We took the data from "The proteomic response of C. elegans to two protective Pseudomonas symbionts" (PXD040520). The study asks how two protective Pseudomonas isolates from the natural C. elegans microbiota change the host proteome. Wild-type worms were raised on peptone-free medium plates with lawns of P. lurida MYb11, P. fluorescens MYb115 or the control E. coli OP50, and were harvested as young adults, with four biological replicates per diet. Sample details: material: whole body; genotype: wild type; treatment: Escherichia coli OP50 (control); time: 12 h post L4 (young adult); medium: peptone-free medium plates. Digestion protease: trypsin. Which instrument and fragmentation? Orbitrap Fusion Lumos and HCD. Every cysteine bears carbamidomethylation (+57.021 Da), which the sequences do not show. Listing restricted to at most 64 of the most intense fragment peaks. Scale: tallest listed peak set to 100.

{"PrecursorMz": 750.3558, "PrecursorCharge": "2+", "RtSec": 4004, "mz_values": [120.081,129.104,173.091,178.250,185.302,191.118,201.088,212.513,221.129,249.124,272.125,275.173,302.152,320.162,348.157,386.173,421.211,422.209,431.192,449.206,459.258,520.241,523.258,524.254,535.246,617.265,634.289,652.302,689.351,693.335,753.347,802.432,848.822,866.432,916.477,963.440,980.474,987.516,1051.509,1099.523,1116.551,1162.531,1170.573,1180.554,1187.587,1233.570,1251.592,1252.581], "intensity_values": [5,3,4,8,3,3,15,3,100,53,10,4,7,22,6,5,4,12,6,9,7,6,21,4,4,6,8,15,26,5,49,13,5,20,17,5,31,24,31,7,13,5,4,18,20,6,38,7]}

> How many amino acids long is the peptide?
13 residues.

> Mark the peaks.
275.173: y2 +QK, 422.209: y3 +M[Oxidation], 523.258: y4 +T, 652.302: y5 +E, 753.347: y6 +T, 866.432: y7 +L, 980.474: y8 +N, 1051.509: y9 +A, 1180.554: y10 +E, 1251.592: y11 +A, 249.124: b2 +TF, 320.162: b3 +A, 449.206: b4 +E, 520.241: b5 +A, 634.289: b6 +N, 129.104: y1-18, 459.258: y4-64, 689.351: y6-64, 802.432: y7-64, 916.477: y8-64, 963.440: y8-17, 987.516: y9-64, 1116.551: y10-64, 1162.531: y10-18, 1233.570: y11-18, 302.152: b3-18, 431.192: b4-18, 617.265: b6-17, 221.129: a2, 421.211: a4, 173.091: int AE-28, 201.088: int AE, 272.125: int AEA, 348.157: int FAE, 120.081: imm. F

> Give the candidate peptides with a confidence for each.
* TFAEANLTETM[Oxidation]QK (99%)